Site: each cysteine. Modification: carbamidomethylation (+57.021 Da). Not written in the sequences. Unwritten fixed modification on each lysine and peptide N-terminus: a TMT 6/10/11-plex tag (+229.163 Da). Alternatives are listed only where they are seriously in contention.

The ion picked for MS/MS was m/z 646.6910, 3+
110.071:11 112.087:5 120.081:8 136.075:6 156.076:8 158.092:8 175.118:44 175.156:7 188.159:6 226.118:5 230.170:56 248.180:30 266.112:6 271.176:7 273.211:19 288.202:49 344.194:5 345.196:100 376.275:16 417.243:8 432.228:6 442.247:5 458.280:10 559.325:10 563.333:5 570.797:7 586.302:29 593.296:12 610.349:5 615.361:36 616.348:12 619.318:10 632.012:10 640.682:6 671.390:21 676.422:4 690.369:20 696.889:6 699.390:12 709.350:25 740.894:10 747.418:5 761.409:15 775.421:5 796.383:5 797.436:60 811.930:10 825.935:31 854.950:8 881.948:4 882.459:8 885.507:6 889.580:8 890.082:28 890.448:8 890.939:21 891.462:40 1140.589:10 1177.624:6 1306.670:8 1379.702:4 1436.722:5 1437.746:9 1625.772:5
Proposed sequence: N(deam)LTPTKDYEELR
Conf.: high
Competing matches: -
PTMs: deamidation on N1
Formula: C80[13C]8H142N18[15N]2O28
Theoretical neutral mass: 1937.0512 Da
Species: Gallus gallus
Marked peaks:
110.071 11 ?
112.087 5 immonium R-NH3
120.081 8 ?
136.075 6 immonium Y
156.076 8 ?
158.092 8 y1-NH3
175.118 44 y1
175.156 7 ?
188.159 6 ?
226.118 5 ?
230.170 56 cleaved tag
248.180 30 ?
266.112 6 ?
271.176 7 y2-NH3
273.211 19 ?
288.202 49 y2
344.194 5 ?
345.196 100 b1
376.275 16 ?
417.243 8 y3
432.228 6 ?
442.247 5 ?
458.280 10 b2
559.325 10 b3
563.333 5 ?
570.797 7 ?
586.302 29 ?
593.296 12 ?
610.349 5 ?
615.361 36 b7++
616.348 12 ?
619.318 10 ?
632.012 10 ?
640.682 6 precursor-H2O+++
671.390 21 int. PTKD
676.422 4 ?
690.369 20 y9++
696.889 6 b8++
699.390 12 ?
709.350 25 y5
740.894 10 y10++
747.418 5 ?
761.409 15 b9++
775.421 5 ?
796.383 5 ?
797.436 60 y11++
811.930 10 ?
825.935 31 b10++
854.950 8 ?
881.948 4 ?
882.459 8 ?
885.507 6 ?
889.580 8 ?
890.082 28 ?
890.448 8 ?
890.939 21 ?
891.462 40 ?
1140.589 10 ?
1177.624 6 ?
1306.670 8 ?
1379.702 4 ?
1436.722 5 ?
1437.746 9 ?
1625.772 5 ?

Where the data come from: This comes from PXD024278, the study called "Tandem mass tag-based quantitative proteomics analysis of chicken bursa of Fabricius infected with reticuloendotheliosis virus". Species sampled: Gallus gallus. Digestion protease: trypsin. MS/MS on Q Exactive Plus, fragmentation by HCD.